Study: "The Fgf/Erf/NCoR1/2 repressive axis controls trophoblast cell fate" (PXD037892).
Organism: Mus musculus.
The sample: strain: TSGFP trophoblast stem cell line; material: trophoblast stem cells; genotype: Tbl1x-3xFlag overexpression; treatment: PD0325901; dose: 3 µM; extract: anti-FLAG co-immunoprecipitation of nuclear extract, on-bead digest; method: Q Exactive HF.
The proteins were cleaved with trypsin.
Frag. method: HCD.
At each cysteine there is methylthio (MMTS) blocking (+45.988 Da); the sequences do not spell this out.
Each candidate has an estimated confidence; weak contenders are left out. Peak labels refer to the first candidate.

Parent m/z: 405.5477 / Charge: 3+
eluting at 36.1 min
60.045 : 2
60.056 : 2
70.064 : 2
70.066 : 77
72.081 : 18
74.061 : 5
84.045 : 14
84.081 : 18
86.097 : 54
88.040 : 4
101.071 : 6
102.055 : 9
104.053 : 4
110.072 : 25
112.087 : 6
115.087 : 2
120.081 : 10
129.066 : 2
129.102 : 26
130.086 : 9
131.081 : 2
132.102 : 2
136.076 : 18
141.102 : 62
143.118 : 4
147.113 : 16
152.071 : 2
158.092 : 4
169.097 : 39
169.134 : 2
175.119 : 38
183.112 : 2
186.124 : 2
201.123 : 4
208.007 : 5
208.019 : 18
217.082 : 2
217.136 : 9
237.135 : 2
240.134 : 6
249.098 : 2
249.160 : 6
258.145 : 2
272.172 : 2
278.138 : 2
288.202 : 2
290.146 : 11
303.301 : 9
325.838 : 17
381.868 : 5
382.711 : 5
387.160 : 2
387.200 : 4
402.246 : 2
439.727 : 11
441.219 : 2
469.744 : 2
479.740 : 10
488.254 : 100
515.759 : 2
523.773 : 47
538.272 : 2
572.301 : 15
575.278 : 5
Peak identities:
- y1 +R, 175.119
- y5, 575.278
- y7^2+ +FR, 439.727
- y8^2+ +P, 488.254
- y8^3+, 325.838
- y9^2+ +A, 523.773
- y10^2+ +P, 572.301
- y10^3+, 381.868
- b2 +AP, 169.097
- b3 +A, 240.134
- y1-NH3, 158.092
- y8-NH3^2+, 479.740
- a2, 141.102
- int(SE), 217.082
- immonium S, 60.045
- immonium P, 70.066
- immonium E-H2O, 84.045
- immonium E, 102.055
- immonium R-NH3, 112.087
- immonium F, 120.081
Top candidate: APAPFRPSSER - near certain
Modifications: none; Chemical formula: C53H83N17O16; Theoretical neutral mass: 1213.6204 Da; Intensity explained: 60%; Backbone bonds with an ion: 6 of 10; Source protein: 182 kDa tankyrase-1-binding protein (Tnks1bp1, P58871); Protein's organism: Mus musculus; Observed mass: 1213.621 Da; Stretches of unproven order: F5-R6, P7-E10